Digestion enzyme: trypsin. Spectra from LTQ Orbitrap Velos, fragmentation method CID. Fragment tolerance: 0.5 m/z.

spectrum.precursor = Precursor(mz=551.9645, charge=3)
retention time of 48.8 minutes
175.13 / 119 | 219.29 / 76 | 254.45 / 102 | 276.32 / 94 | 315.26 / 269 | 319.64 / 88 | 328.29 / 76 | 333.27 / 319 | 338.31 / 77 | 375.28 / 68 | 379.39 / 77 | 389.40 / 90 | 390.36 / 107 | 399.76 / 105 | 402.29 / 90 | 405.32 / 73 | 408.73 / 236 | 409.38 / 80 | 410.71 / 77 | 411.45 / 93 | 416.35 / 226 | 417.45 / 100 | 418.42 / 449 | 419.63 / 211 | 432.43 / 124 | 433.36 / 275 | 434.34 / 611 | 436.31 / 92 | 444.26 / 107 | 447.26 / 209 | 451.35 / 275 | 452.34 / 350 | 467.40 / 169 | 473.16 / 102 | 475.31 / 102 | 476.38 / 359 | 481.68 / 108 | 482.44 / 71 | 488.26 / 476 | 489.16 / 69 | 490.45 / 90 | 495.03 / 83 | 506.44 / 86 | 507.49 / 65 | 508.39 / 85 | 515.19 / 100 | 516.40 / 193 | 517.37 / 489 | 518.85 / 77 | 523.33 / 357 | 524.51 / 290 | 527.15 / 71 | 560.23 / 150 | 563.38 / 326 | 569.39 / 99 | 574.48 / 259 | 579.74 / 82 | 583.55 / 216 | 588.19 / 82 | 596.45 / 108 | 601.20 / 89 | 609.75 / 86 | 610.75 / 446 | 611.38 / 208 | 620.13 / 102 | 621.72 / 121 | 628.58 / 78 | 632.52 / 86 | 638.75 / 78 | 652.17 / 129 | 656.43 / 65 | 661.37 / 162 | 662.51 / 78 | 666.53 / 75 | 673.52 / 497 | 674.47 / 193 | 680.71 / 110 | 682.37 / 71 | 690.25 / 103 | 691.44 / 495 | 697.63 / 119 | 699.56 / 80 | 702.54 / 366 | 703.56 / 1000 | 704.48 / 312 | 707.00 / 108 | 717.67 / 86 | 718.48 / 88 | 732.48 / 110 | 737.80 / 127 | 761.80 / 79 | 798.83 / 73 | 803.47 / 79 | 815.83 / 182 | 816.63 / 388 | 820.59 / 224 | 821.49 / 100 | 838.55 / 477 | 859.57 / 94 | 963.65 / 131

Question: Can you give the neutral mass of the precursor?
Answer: In daltons, 1652.872, from (m/z − 1.00728) × 3.

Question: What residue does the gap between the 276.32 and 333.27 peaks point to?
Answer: Observed difference: 56.95. Matching residue: glycine (G). Residue mass: 57.02.

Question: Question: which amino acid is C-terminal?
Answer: That is arginine (R).

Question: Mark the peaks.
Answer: 175.13 y1, 276.32 y2, 333.27 y3, 434.34 y4, 563.38 y5, 691.44 y6, 838.55 y7, 476.38 y8(2+), 569.39 y10(2+), 418.42 b1, 517.37 b2, 574.48 b3, 703.56 b4, 816.63 b5, 963.65 b6, 610.75 b8(2+), 661.37 b9(2+), 690.25 b10(2+), 315.26 y3-18, 416.35 y4-18, 390.36 a1, 704.48 b4 13C

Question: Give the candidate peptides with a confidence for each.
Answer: (+304.21)-LVGEIM(+15.99)QETGTR
Match confidence: high, 99%

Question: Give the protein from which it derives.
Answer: Vigilin (Hdlbp, Q9Z1A6, Rattus norvegicus), residues 244 to 255.